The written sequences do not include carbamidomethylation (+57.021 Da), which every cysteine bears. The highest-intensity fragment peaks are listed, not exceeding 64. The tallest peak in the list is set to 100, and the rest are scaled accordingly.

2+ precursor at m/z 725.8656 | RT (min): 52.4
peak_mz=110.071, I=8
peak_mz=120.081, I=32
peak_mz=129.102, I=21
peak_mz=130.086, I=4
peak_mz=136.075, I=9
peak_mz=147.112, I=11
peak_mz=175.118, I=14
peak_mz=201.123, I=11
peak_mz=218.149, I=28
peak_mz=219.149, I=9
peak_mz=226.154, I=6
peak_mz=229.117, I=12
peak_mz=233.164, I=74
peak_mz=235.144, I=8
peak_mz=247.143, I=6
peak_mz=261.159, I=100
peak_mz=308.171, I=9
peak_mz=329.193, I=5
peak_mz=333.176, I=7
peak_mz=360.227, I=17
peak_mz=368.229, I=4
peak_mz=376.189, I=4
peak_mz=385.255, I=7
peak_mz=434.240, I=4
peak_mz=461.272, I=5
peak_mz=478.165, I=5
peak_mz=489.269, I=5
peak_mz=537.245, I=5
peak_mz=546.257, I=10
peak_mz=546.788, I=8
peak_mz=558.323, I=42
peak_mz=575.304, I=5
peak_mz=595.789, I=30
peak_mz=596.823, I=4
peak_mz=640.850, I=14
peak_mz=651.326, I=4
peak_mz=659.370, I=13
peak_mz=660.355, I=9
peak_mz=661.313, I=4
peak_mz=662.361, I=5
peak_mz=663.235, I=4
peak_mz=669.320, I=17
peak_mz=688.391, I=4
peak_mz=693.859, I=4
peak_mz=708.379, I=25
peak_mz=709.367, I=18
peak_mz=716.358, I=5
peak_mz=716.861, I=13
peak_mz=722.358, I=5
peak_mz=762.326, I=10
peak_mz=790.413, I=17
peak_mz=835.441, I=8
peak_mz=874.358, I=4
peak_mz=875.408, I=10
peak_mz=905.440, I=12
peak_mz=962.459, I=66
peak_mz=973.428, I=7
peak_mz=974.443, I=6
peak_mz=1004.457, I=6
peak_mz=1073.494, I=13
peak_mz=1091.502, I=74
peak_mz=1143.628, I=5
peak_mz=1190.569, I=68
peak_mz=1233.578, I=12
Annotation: 147.112 -> y1 +K | 218.149 -> y2 +A | 333.176 -> y3 +D | 461.272 -> y4 +K | 558.323 -> y5 +P | 659.370 -> y6 +T | 790.413 -> y7 +M | 905.440 -> y8 +D | 962.459 -> y9 +G | 1091.502 -> y10 +E | 546.257 -> y10(2+) | 1190.569 -> y11 +V | 595.789 -> y11(2+) | 669.320 -> y12(2+) +F | 261.159 -> b2 +LF | 360.227 -> b3 +V | 489.269 -> b4 +E | 661.313 -> b6 +GD | 1233.578 -> b11 | 129.102 -> y1-H2O | 130.086 -> y1-NH3 | 201.123 -> y2-NH3 | 1073.494 -> y10-H2O | 537.245 -> y10-H2O(2+) | 233.164 -> a2 | 716.861 -> prec-H2O(2+) | 219.149 -> internal FV-CO | 226.154 -> internal PK | 229.117 -> internal VE | 247.143 -> internal FV | 376.189 -> internal FVE | 120.081 -> F immonium
Call: LFVEGDMTPKDAK - high
Modified residues: none; Formula: C64H103N15O21S; Error: -0.5 ppm; Residues the ladder does not order: none
Another precursor seems to contribute: AVHGTNAALKEVGAL (2+), giving 308.171 -> b3 | 722.358 -> b8 | 835.441 -> b9 | 1143.628 -> y12

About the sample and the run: The protease used was trypsin. How were the spectra acquired? On Orbitrap Exploris 480, using HCD.